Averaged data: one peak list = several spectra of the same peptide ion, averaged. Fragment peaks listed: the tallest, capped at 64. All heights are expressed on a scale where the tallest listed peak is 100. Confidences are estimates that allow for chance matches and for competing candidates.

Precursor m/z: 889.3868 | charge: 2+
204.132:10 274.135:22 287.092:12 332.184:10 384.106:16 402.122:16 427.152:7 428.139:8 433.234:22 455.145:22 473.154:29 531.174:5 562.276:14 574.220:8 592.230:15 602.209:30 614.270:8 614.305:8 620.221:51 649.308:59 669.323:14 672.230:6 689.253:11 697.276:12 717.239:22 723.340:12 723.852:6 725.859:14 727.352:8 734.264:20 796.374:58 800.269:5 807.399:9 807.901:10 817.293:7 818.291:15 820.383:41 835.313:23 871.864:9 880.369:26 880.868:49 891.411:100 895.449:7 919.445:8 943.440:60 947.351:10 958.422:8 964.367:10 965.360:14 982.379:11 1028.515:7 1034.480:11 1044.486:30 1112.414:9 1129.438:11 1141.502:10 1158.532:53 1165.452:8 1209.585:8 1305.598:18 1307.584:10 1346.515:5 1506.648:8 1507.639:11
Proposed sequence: GGGDDAFNTFFSETGAGK [99%]
Formula: C77H108N20O29; Monoisotopic mass: 1776.7591 Da
Peak assignments: 204.132 y2 | 332.184 y4 | 433.234 y5 | 562.276 y6 | 649.308 y7 | 796.374 y8 | 943.440 y9 | 1044.486 y10 | 1158.532 y11 | 1305.598 y12 | 287.092 b4 | 402.122 b5 | 473.154 b6 | 620.221 b7 | 734.264 b8 | 835.313 b9 | 982.379 b10 | 1129.438 b11 | 1141.502 y11-NH3 | 384.106 b5-H2O | 455.145 b6-H2O | 602.209 b7-H2O | 717.239 b8-NH3 | 817.293 b9-H2O | 818.291 b9-NH3 | 964.367 b10-H2O | 965.360 b10-NH3 | 1112.414 b11-NH3 | 592.230 a7 | 880.369 precursor-H2O++ | 880.868 precursor-NH3++

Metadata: The sample analysed here came from Zea mays. Fragment ions were generated by CID.